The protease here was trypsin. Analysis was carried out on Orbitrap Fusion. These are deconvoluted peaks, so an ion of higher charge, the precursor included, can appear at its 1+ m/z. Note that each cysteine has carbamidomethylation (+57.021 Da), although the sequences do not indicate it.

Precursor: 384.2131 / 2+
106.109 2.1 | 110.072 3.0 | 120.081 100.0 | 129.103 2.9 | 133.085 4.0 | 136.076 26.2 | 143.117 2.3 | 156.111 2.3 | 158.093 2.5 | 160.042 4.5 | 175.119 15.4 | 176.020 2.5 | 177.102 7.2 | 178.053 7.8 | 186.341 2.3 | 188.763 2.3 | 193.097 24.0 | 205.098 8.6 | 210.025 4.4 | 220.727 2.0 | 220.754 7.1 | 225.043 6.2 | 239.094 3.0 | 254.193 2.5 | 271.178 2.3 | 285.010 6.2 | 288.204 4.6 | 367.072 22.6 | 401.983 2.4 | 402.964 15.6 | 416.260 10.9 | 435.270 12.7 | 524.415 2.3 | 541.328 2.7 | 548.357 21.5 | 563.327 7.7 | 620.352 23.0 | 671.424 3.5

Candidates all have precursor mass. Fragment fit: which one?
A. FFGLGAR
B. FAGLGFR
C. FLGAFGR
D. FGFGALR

D = FGFGALR.

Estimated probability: 0.99
Fragment assignments:
ion	m/z
F immonium	120.081
y1-NH3	158.093
y1	175.119
a2	177.102
b2	205.098
y2-NH3	271.178
y2	288.204
y4	416.260
y5	563.327
y6	620.352